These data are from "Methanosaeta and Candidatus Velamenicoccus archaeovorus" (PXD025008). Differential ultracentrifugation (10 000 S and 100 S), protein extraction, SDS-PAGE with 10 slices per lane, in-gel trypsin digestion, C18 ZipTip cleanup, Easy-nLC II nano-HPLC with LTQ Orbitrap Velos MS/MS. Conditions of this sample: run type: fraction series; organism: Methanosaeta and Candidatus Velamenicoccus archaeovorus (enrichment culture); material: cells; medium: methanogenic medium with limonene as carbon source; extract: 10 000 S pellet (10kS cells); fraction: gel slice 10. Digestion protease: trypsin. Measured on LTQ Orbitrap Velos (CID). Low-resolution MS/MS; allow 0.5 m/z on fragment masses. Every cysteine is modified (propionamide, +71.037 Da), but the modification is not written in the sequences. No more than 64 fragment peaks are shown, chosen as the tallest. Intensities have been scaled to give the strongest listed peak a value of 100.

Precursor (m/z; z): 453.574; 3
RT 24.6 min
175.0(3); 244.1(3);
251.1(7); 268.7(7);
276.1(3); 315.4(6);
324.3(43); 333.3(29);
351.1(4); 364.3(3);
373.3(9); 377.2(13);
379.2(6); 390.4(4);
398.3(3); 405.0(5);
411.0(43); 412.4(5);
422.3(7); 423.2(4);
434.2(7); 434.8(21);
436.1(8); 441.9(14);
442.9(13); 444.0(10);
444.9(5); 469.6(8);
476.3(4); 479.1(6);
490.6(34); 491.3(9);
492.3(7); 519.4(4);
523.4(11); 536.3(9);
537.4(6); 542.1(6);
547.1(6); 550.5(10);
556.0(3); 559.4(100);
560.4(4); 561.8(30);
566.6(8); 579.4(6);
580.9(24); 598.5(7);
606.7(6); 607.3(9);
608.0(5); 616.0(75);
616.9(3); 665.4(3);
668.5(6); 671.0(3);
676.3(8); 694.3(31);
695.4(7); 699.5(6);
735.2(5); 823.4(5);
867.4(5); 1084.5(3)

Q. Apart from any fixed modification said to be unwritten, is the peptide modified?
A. Nope.

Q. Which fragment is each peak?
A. 333.3 y5^2+; 373.3 y9^3+; 379.2 b4; 411.0 y10^3+; 412.4 b8^2+; 422.3 y3; 434.2 y7^2+; 490.6 y8^2+; 519.4 y4-NH3; 536.3 y4; 550.5 y9-H2O^2+; 559.4 y9^2+; 579.4 b6; 616.0 y10^2+; 665.4 y5; 676.3 b7-H2O; 694.3 b7; 695.4 b7 iso1; 823.4 b8; 867.4 y7; 1084.5 b10

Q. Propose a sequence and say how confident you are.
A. GAIHLSDENFKK
Est. probability: 99%

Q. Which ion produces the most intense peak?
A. That's y9^2+ at m/z 559.4, in other words the last 9 residues (HLSDENFKK), charge 2+.

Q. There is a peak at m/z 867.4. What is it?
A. The ion y7 gives the peak at m/z 867.4; it corresponds to the last 7 residues (SDENFKK), charge 1+.